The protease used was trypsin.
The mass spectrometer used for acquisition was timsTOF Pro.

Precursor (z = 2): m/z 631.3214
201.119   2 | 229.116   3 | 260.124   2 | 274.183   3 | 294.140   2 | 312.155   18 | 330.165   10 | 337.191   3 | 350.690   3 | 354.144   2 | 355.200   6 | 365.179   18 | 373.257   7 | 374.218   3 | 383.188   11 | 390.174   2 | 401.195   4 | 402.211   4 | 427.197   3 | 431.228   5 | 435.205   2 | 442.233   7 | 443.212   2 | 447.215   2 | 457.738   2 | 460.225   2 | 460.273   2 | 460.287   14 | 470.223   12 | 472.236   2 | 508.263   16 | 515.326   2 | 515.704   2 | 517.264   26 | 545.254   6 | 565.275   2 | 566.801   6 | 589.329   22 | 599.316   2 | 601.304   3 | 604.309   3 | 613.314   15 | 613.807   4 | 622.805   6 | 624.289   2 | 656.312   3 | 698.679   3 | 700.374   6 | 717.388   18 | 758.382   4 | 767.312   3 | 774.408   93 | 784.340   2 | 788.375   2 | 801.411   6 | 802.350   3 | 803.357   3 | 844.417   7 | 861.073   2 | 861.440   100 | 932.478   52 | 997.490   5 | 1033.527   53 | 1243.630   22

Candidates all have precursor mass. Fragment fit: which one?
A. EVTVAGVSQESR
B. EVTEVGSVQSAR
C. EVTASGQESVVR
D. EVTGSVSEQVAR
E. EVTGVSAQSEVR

EVTASGQESVVR (C).

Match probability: 99%
Matched peaks: 274.183 is y2 +VR | 373.257 is y3 +V | 460.287 is y4 +S | 589.329 is y5 +E | 717.388 is y6 +Q | 774.408 is y7 +G | 861.440 is y8 +S | 431.228 is y8²⁺ | 932.478 is y9 +A | 1033.527 is y10 +T | 517.264 is y10²⁺ | 566.801 is y11²⁺ +V | 229.116 is b2 +EV | 330.165 is b3 +T | 401.195 is b4 +A | 545.254 is b6 +SG | 802.350 is b8 +QE | 350.690 is y6-NH3²⁺ | 844.417 is y8-NH3 | 457.738 is y9-H2O²⁺ | 508.263 is y10-H2O²⁺ | 312.155 is b3-H2O | 383.188 is b4-H2O | 470.223 is b5-H2O | 784.340 is b8-H2O | 622.805 is parent-NH3²⁺ | 260.124 is internal TAS